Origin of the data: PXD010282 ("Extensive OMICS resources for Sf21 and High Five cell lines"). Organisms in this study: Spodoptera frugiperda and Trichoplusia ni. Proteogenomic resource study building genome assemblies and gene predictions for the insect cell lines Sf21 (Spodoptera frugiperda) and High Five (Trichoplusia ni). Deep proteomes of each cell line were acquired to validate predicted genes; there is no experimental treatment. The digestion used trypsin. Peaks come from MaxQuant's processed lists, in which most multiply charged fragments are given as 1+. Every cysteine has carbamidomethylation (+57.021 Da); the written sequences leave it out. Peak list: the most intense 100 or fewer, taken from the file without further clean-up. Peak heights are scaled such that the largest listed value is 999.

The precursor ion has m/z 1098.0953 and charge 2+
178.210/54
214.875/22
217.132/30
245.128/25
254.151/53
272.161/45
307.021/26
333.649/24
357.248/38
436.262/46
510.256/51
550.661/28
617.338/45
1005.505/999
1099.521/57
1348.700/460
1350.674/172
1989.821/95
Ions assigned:
y9 1005.505
y12 +PFV 1348.700
b3 +LSA 272.161
b3-18 254.151
b6-18 617.338
int PF-28 217.132
int PF 245.128
int PPSLD 510.256
Likeliest peptide: LSAIYSLVPFVPPSLDMAFK - weak
Measured neutral mass: 2194.176 Da